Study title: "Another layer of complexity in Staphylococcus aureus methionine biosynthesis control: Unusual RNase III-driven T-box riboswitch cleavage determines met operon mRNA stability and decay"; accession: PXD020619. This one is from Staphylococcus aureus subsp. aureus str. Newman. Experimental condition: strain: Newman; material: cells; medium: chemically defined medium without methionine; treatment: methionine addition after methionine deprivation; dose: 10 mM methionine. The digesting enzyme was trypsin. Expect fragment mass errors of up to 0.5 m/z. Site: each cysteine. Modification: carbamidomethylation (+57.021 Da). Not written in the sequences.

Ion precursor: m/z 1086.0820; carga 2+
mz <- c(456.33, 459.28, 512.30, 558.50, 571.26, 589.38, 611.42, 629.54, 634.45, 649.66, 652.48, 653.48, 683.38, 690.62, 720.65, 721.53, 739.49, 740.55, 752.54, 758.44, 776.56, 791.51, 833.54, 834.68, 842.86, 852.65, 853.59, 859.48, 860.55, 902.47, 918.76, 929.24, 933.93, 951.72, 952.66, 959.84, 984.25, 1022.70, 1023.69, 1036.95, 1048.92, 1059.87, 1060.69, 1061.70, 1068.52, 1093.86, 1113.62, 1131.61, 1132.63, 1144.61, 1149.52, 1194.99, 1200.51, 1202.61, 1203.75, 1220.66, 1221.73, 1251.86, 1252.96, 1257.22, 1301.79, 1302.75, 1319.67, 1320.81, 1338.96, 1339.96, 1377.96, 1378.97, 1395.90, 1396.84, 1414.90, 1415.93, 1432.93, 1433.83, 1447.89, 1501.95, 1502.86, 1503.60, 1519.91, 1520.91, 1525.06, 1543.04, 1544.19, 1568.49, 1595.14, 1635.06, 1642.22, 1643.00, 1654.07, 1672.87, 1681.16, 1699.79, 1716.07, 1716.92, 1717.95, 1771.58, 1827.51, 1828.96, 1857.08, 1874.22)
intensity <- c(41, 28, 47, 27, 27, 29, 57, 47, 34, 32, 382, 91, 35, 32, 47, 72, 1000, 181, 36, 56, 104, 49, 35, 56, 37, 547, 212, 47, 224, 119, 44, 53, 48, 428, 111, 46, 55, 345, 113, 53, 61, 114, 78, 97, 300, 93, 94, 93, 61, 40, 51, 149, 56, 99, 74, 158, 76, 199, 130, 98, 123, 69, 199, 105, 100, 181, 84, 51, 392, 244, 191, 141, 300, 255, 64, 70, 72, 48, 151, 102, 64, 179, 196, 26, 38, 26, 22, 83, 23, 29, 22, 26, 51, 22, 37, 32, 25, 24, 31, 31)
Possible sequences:
* GELTEVFGSGTAAVISPVGTLR(+10) 99%
PTMs: a heavy SILAC label on R22 | Elemental formula: C89[13C]6H157N21[15N]4O32 | Calculated monoisotopic mass: 2170.1509 Da | Error: -0.7 ppm | Intensity explained: 75% | Backbone bonds with an ion: 13 of 21 | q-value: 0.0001 | Protein: Probable branched-chain-amino-acid aminotransferase (ilvE, P63512) | Protein positions: 292-313 | Protein's organism: Staphylococcus aureus
Peak identities:
m/z 456.33: y4
m/z 512.30: b5-H2O
m/z 611.42: b6-H2O
m/z 629.54: b6
m/z 634.45: y6-H2O
m/z 652.48: y6
m/z 653.48: y6 iso1
m/z 721.53: y7-H2O
m/z 739.49: y7
m/z 740.55: y7 iso1
m/z 758.44: b7-H2O
m/z 776.56: b7
m/z 833.54: b8
m/z 834.68: y8-H2O
m/z 852.65: y8
m/z 853.59: y8 iso1
m/z 902.47: b9-H2O
m/z 951.72: y9
m/z 952.66: y9 iso1
m/z 1022.70: y10
m/z 1023.69: y10 iso1
m/z 1093.86: y11
m/z 1131.61: b12-H2O
m/z 1132.63: b12-H2O iso1
m/z 1149.52: b12
m/z 1194.99: y12
m/z 1202.61: b13-H2O
m/z 1203.75: b13-H2O iso1
m/z 1220.66: b13
m/z 1221.73: b13 iso1
m/z 1251.86: y13
m/z 1252.96: y13 iso1
m/z 1301.79: b14-H2O
m/z 1302.75: b14-H2O iso1
m/z 1319.67: b14
m/z 1320.81: b14 iso1
m/z 1338.96: y14
m/z 1377.96: y15-H2O
m/z 1395.90: y15
m/z 1396.84: y15 iso1
m/z 1414.90: b15-H2O
m/z 1415.93: b15-H2O iso1
m/z 1432.93: b15
m/z 1433.83: b15 iso1
m/z 1501.95: b16-H2O
m/z 1519.91: b16
m/z 1520.91: b16 iso1
m/z 1525.06: y16-H2O
m/z 1543.04: y16
m/z 1544.19: y16 iso1
m/z 1716.07: b18
m/z 1716.92: b18 iso1
m/z 1874.22: b20